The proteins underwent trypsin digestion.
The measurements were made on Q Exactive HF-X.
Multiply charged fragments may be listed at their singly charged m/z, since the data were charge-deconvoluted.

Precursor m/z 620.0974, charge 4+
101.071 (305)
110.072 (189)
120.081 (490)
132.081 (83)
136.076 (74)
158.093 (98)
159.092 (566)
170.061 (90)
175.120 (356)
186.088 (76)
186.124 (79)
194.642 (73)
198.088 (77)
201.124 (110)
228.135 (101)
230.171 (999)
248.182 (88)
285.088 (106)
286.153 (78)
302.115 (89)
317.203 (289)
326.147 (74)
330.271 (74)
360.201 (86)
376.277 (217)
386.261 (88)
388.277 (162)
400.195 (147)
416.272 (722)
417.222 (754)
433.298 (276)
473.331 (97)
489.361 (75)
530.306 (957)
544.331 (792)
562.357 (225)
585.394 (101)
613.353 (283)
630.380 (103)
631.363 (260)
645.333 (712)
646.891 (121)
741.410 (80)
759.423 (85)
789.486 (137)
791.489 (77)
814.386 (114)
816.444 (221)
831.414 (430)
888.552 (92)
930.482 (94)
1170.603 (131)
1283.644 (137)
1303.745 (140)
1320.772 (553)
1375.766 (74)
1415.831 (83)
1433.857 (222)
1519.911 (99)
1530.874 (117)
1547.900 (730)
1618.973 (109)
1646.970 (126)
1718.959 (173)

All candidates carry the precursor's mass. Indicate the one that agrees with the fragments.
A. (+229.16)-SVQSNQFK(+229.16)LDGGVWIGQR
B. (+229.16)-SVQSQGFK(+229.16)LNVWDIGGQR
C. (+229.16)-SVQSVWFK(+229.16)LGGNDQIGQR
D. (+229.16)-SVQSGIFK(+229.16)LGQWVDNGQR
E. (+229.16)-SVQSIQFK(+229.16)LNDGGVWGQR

Select B ((+229.16)-SVQSQGFK(+229.16)LNVWDIGGQR).

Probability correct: 99%
Fragment matches:
  175.120 y1 +R
  360.201 y3 +GQ
  417.222 y4 +G
  530.306 y5 +I
  645.333 y6 +D
  831.414 y7 +W
  930.482 y8 +V
  1718.959 y13
  317.203 b1 +(+229.16)-S
  416.272 b2 +V
  544.331 b3 +Q
  631.363 b4 +S
  759.423 b5 +Q
  816.444 b6 +G
  1320.772 b8 +FK(+229.16)
  1433.857 b9 +L
  1547.900 b10 +N
  1646.970 b11 +V
  158.093 y1-NH3
  286.153 y2-NH3
  400.195 y4-NH3
  814.386 y7-NH3
  613.353 b4-H2O
  741.410 b5-H2O
  1303.745 b8-NH3
  1530.874 b10-NH3
  388.277 a2
  1519.911 a10
  1618.973 a11
  186.088 internal QG
  228.135 internal VQ
  302.115 internal WD
  562.357 internal GFK(+229.16)
  585.394 internal K(+229.16)LN
  101.071 immonium Q
  120.081 immonium F
  159.092 immonium W
  230.171 tag ion